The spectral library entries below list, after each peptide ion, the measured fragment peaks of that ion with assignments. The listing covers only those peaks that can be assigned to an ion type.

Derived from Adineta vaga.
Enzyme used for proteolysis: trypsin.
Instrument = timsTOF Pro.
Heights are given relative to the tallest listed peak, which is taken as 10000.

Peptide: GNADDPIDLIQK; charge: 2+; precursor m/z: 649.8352
'243.110': 553 "b3"
'258.146': 595 "y2-NH3"
'326.171': 641 "int. DPI"
'341.109': 743 "b4-NH3"
'388.257': 564 "y3"
'413.756': 1609 "y7²⁺"
'439.254': 603 "int. PIDL"
'441.200': 526 "int. DDPI"
'456.137': 648 "b5-NH3"
'501.340': 1201 "y4"
'552.343': 655 "int. PIDLI"
'616.368': 2424 "y5"
'680.401': 489 "int. PIDLIQ"
'729.450': 1758 "y6"
'826.504': 10000 "y7"
'941.528': 2389 "y8"
'1056.554': 3188 "y9"
'1127.597': 1664 "y10"
Confidence: 0.99

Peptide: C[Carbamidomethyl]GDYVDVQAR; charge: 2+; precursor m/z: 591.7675
'333.090': 3652 "b3"
'374.213': 1011 "y3"
'435.187': 893 "int. GDYV"
'456.259': 889 "y4-NH3"
'468.155': 1716 "a4"
'473.284': 2988 "y4"
'496.149': 1516 "b4"
'567.226': 924 "a5"
'588.313': 10000 "y5"
'595.216': 952 "b5"
'687.380': 8555 "y6"
'710.244': 851 "b6"
'850.443': 7021 "y7"
'965.466': 2620 "y8"
'1022.496': 3206 "y9"
Confidence: 0.99

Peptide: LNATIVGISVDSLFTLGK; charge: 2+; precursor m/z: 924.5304
'228.135': 1378 "b2"
'481.277': 6579 "y9-H2O²⁺"
'513.307': 1276 "b5"
'565.344': 2756 "y5"
'612.369': 1429 "b6"
'669.383': 5115 "b7"
'765.451': 5870 "y7"
'880.477': 1977 "y8"
'1066.579': 4872 "y10"
'1179.658': 1250 "y11"
'1236.683': 10000 "y12"
'1448.822': 1467 "y14"
Confidence: 0.99

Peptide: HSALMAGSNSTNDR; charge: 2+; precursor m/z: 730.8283
'225.098': 181 "b2"
'296.135': 286 "b3"
'409.219': 295 "b4"
'435.209': 120 "b9²⁺"
'540.262': 878 "b5"
'611.298': 249 "b6"
'793.354': 226 "y7"
'850.368': 592 "y8"
'921.402': 592 "y9"
'1052.440': 250 "y10"
'1236.575': 355 "y12"
'1305.571': 131 "y13-H2O"
'1323.589': 1011 "y13"
'1460.657': 10000 "prec"
Confidence: 0.99

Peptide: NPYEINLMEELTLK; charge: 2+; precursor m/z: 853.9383
'293.113': 354 "int. YE"
'357.156': 400 "b3-H2O"
'358.141': 582 "b3-NH3"
'361.246': 384 "y3"
'375.167': 1393 "b3"
'390.166': 568 "int. PYE"
'474.330': 455 "y4"
'487.183': 1128 "b4-NH3"
'503.247': 227 "int. PYEI"
'504.210': 2445 "b4"
'589.299': 312 "a5"
'599.286': 209 "b5-H2O"
'600.269': 522 "b5-NH3"
'603.372': 693 "y5"
'617.293': 1570 "b5"
'714.308': 359 "b6-NH3"
'731.339': 651 "b6"
'739.383': 210 "y12-H2O²⁺"
'844.418': 417 "b7"
'863.454': 2227 "y7"
'975.459': 285 "b8"
'976.540': 1144 "y8"
'1073.566': 628 "y9-NH3"
'1090.582': 3188 "y9"
'1104.507': 276 "b9"
'1203.666': 1943 "y10"
'1233.531': 388 "b10"
'1314.690': 298 "y11-H2O"
'1315.692': 345 "y11-NH3"
'1332.706': 928 "y11"
'1429.669': 367 "b12-H2O"
'1447.674': 178 "b12"
'1495.772': 1281 "y12"
'1574.809': 428 "y13-H2O"
'1592.827': 3191 "y13"
'1706.869': 10000 "prec"
Confidence: 0.99